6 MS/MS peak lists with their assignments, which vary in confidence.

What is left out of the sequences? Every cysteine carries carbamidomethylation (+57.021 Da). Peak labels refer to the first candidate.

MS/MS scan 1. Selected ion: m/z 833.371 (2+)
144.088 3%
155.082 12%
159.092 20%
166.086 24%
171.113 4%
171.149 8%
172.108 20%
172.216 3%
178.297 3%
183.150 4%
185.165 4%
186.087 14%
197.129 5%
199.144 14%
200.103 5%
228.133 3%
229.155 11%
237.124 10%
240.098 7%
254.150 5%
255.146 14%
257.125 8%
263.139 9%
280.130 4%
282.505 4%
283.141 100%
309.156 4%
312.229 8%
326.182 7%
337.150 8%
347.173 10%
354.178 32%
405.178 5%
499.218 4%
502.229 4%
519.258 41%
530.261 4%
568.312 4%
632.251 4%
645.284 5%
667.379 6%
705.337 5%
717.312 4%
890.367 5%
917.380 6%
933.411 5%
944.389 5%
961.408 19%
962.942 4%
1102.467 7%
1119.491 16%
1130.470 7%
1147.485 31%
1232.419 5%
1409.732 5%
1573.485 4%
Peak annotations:
166.086  y1
237.124  y2
519.258  y5
705.337  y6
645.284  b6
890.367  b9
961.408  b10
1147.485  b11
347.173  y3-H2O
405.178  y4-NH3
502.229  y5-NH3
499.218  b5-NH3
933.411  a10
1119.491  a11
186.087  internal GGA
257.125  internal GQA
283.141  internal PGQ
354.178  internal PGQA
159.092  imm(W)
Best hit: KSDGQEMGGAWPGQAF
Estimated confidence: highly likely
Close rivals: none
Bonds covered: 6 of 15
Measured neutral mass: 1664.727 Da

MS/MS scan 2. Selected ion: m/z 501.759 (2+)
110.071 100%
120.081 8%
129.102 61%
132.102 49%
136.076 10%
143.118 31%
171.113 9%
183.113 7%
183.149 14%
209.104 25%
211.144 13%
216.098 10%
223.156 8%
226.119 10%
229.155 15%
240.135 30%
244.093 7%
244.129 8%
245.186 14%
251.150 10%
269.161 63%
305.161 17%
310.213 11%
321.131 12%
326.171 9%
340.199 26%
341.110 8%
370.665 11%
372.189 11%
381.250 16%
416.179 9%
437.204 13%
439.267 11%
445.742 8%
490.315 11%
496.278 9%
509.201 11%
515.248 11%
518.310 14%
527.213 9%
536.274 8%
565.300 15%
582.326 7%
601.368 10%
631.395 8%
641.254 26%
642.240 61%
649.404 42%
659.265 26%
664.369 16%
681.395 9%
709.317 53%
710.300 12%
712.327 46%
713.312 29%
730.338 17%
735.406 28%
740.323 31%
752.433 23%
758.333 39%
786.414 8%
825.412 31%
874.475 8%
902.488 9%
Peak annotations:
132.102  y1
245.186  y2
244.093  b2
659.265  b6
758.333  b7
341.110  b3-H2O
527.213  b5-NH3
641.254  b6-H2O
642.240  b6-NH3
321.131  b6-H2O(2+)
740.323  b7-H2O
370.665  b7-H2O(2+)
216.098  a2
730.338  a7
416.179  internal DDKG
Best hit: QDDKGDVIL
Estimated confidence: highly likely
Close rivals: none
Bonds covered: 4 of 8
Measured neutral mass: 1001.503 Da

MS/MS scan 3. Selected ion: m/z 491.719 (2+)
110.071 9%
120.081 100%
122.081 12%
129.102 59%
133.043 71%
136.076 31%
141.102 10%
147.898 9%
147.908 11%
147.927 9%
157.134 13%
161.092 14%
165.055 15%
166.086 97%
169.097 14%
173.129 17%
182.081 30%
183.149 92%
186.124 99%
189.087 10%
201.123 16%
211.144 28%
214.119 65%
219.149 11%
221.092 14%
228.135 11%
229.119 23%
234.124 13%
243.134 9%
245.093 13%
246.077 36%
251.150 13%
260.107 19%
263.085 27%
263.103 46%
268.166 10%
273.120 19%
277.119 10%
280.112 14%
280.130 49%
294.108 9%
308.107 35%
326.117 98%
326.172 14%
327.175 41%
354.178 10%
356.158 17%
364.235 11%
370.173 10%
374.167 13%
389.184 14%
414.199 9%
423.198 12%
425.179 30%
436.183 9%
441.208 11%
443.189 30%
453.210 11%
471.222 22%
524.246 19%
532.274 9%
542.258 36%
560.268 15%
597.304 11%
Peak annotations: none made
Best hit: no confident match
Measured neutral mass: 981.423 Da

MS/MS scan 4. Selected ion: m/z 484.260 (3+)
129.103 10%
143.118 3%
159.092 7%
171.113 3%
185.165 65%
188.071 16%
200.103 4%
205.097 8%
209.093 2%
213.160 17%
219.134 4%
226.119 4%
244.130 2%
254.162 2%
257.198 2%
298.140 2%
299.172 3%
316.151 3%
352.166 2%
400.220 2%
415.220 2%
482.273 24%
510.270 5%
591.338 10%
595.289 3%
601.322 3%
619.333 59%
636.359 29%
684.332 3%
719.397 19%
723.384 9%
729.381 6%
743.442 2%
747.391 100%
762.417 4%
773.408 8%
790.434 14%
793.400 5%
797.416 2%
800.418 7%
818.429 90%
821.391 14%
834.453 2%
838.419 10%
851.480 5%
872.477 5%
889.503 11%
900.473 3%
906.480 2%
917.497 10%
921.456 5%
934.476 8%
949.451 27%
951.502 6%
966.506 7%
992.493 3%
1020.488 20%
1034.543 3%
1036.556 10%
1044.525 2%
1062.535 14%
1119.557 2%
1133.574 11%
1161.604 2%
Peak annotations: none made
Best hit: unidentified
Measured neutral mass: 1449.758 Da

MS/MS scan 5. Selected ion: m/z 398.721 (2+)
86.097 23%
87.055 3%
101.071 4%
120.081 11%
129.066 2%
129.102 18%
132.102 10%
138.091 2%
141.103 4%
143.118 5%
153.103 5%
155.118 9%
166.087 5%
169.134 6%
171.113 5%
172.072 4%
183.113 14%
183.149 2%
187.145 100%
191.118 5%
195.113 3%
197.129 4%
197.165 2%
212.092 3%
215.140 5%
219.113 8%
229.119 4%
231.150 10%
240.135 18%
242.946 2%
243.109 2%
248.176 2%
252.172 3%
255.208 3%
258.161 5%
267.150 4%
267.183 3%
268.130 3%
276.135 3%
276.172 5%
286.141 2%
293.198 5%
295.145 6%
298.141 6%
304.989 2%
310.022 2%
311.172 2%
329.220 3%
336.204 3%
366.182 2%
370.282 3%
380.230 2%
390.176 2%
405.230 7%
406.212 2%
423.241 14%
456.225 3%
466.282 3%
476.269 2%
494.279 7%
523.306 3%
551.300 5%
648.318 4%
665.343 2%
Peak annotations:
132.102  y1
276.172  b2
423.241  b3
494.279  b4
551.300  b5
665.343  b6
229.119  y2-NH3
286.141  y3-NH3
258.161  b2-H2O
405.230  b3-H2O
406.212  b3-NH3
476.269  b4-H2O
267.150  b5-H2O(2+)
648.318  b6-NH3
248.176  a2
466.282  a4
523.306  a5
243.109  internal AGN
276.135  internal FAG
366.182  internal FFA
390.176  internal FAGN
86.097  imm(L/I)
87.055  imm(N)
120.081  imm(F)
Best hit: KFFAGNL
Estimated confidence: highly likely
Close rivals: none
Bonds covered: 5 of 6
Measured neutral mass: 795.427 Da

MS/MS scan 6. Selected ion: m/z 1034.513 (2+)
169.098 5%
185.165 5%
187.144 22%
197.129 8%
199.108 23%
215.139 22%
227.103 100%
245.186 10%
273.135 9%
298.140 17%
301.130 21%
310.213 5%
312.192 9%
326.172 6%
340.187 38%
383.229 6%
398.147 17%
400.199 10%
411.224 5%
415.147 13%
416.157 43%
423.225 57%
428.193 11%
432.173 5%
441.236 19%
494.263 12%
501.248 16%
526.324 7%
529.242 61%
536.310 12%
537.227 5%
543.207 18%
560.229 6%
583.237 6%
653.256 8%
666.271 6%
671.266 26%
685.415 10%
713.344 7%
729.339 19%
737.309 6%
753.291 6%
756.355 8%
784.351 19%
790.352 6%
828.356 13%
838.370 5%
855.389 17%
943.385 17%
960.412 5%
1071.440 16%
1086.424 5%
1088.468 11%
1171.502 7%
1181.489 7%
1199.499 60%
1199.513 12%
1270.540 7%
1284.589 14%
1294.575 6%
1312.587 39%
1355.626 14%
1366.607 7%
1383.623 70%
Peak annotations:
245.186  y2
685.415  y6
301.130  b2
416.157  b3
529.242  b4
828.356  b7
943.385  b8
1071.440  b9
1199.499  b10
1312.587  b11
1383.623  b12
398.147  b3-H2O
1181.489  b10-H2O
1294.575  b11-H2O
1366.607  b12-NH3
273.135  a2
501.248  a4
1171.502  a10
1284.589  a11
1355.626  a12
298.140  internal APE
326.172  internal DIP
340.187  internal PEI
411.224  internal IAPE
415.147  internal PSDD
441.236  internal PEIT
543.207  internal PSDDQ
671.266  internal PSDDQQ
Best hit: HYDIPSDDQQIAPEITLL
Estimated confidence: almost certain
Close rivals: none
Bonds covered: 10 of 17
Measured neutral mass: 2067.011 Da

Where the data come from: This one is from Caenorhabditis elegans. Proteins were subjected to digestion with chymotrypsin.